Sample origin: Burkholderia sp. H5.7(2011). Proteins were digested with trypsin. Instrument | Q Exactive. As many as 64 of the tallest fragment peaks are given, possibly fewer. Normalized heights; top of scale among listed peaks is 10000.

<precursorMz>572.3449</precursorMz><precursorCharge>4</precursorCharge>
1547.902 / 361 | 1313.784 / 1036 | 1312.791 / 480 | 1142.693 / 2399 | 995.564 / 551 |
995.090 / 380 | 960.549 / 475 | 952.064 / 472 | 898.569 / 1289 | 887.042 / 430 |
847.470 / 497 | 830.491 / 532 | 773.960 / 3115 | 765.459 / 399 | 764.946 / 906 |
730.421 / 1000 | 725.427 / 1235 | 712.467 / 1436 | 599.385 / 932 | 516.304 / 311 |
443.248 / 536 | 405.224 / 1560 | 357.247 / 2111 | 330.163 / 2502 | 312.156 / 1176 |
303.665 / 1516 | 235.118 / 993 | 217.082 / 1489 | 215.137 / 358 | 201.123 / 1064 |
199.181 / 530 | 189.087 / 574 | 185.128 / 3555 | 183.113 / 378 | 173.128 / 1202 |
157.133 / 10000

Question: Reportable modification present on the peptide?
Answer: Nope.

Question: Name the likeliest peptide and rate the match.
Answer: AILSEILPHGLPFSVLNKPLK, 0.99

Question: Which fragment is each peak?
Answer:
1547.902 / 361 [unknown] | 1313.784 / 1036 [unknown] | 1312.791 / 480 [y12] | 1142.693 / 2399 [y10] | 995.564 / 551 [unknown] |
995.090 / 380 [y18^2] | 960.549 / 475 [unknown] | 952.064 / 472 [unknown] | 898.569 / 1289 [y8] | 887.042 / 430 [y16^2] |
847.470 / 497 [unknown] | 830.491 / 532 [y15^2] | 773.960 / 3115 [y14^2] | 765.459 / 399 [unknown] | 764.946 / 906 [y14-18^2] |
730.421 / 1000 [unknown] | 725.427 / 1235 [y13^2] | 712.467 / 1436 [y6] | 599.385 / 932 [y5] | 516.304 / 311 [b10^2] |
443.248 / 536 [internal-ILSE] | 405.224 / 1560 [internal-LPHG] | 357.247 / 2111 [y3] | 330.163 / 2502 [internal-LSE] | 312.156 / 1176 [internal-LSE-18] |
303.665 / 1516 [unknown] | 235.118 / 993 [internal-PH] | 217.082 / 1489 [internal-SE] | 215.137 / 358 [unknown] | 201.123 / 1064 [internal-LS] |
199.181 / 530 [unknown] | 189.087 / 574 [internal-SE-28] | 185.128 / 3555 [b2] | 183.113 / 378 [internal-LS-18] | 173.128 / 1202 [internal-LS-28] |
157.133 / 10000 [a2]

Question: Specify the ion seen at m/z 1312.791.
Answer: m/z 1312.791, ion y12, the last 12 residues (GLPFSVLNKPLK), charge 1+.

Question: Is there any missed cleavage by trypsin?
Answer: Missed sites: 0.

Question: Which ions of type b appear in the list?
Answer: b2 and b10.

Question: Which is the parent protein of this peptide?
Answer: DNA-directed RNA polymerase subunit beta' (rpoC, A0A2S8I1R0, Burkholderia cepacia), residues 582 to 602 (other genes whose proteins hold it: 1).